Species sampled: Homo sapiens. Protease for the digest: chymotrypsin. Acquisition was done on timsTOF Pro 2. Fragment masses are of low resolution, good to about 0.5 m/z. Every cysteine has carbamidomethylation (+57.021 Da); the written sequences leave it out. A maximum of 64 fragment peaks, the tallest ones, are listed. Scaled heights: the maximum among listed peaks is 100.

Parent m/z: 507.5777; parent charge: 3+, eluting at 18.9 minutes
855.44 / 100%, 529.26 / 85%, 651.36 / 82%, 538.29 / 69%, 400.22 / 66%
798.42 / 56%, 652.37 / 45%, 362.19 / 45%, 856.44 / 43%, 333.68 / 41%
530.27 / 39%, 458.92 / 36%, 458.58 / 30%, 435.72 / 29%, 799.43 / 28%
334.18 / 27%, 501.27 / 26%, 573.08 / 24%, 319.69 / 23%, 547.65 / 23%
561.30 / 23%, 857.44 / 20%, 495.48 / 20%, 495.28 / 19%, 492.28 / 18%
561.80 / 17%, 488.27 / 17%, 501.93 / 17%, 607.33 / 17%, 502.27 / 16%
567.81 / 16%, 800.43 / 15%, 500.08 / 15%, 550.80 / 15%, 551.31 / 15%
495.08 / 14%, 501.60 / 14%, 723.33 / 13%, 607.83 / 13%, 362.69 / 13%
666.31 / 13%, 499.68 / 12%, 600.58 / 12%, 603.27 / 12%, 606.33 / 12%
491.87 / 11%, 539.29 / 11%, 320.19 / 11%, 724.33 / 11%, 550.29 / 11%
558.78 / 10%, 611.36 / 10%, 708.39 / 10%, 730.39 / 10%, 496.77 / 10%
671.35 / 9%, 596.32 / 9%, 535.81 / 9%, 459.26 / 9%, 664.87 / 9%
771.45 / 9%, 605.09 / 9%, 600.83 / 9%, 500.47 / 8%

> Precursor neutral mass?
It is 1519.711 Da, since (m/z − 1.00728) × 3 gives that value.

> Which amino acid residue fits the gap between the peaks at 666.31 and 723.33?
The separation is 57.02, consistent with glycine (G) at residue mass 57.02.

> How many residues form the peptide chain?
12 residues.

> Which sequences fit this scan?
RQDEHGFISREF
Confidence: confident, 99%

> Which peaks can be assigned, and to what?
mz,ion
855.44,y7
529.26,b4
651.36,y5
538.29,y4
400.22,b3
798.42,y6
652.37,y5 13C
362.19,b6(2+)
856.44,y7 13C
333.68,b5(2+)
530.27,b4 13C
435.72,b7(2+)
799.43,y6 13C
561.30,y9(2+)
492.28,b8(2+)
723.33,b6
666.31,b5
539.29,y4 13C
496.77,y8(2+)
535.81,b9(2+)

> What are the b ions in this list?
b3, b4, b5, b6, b7, b8 and b9.